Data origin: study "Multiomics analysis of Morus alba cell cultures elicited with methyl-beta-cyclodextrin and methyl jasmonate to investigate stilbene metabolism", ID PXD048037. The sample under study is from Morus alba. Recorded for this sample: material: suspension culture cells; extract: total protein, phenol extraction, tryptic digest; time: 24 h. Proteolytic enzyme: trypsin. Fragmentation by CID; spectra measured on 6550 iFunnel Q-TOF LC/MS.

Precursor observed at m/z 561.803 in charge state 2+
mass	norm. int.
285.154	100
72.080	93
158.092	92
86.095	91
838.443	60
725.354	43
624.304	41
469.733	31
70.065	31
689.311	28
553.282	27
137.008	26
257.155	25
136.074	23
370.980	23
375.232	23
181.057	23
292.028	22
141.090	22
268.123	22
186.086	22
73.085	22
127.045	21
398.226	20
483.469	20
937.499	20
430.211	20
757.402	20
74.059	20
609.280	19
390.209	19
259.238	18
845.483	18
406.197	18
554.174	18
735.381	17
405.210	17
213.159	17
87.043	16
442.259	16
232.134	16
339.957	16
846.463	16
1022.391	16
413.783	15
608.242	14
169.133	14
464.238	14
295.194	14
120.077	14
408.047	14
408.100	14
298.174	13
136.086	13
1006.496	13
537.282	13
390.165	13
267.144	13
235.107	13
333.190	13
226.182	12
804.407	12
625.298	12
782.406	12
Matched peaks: [(390.209, "y4"), (537.282, "y5 +F"), (624.304, "y6 +S"), (725.354, "y7 +T"), (838.443, "y8 +L"), (937.499, "y9 +V"), (186.086, "b2 +NA"), (285.154, "b3 +V"), (267.144, "b3-H2O"), (158.092, "a2"), (553.282, "precursor-NH3++"), (213.159, "int VL"), (235.107, "int SF"), (72.080, "immonium V"), (74.059, "immonium T"), (86.095, "immonium L/I")]
Peptide call: NAVLTSFASGR
Estimated probability: 99%
Chemical formula: C48H79N15O16
Calculated mass: 1121.5829 Da
Protein: Actin-related protein 4 (L484_003016, W9R529)
Neutral mass: 1121.591 Da